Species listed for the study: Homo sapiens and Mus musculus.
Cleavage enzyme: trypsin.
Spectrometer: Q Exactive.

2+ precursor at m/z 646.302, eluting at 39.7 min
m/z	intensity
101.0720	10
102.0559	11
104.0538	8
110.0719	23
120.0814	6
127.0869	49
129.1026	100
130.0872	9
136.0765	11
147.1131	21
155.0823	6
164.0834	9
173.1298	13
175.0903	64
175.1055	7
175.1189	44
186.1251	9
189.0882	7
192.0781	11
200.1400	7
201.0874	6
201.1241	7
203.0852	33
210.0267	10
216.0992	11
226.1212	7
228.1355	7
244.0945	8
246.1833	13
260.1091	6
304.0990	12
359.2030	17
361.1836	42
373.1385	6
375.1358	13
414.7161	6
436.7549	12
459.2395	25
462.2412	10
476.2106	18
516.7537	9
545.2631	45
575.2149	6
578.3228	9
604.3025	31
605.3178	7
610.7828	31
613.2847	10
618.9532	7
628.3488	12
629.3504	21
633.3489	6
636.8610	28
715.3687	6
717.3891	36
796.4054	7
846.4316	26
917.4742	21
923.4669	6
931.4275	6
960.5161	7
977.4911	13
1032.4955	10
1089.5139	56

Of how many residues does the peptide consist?
The peptide is 12 residues long.

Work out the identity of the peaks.
mz,ion
175.1189,y1
361.1836,y3
476.2106,y4
604.3025,y5
717.3891,y6
359.2030,y6^2
846.4316,y7
917.4742,y8
459.2395,y8^2
1032.4955,y9
516.7537,y9^2
1089.5139,y10
545.2631,y10^2
610.7828,y11^2
203.0852,b2
260.1091,b3
375.1358,b4
575.2149,b6
931.4275,b9
414.7161,y7-H2O^2
175.0903,a2
201.0874,internal-AE
244.0945,internal-GDA
304.0990,internal-MGD
373.1385,internal-GDAE
102.0559,immonium E
104.0538,immonium M

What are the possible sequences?
AMGDAEIKDGER
Assignment confidence: 0.99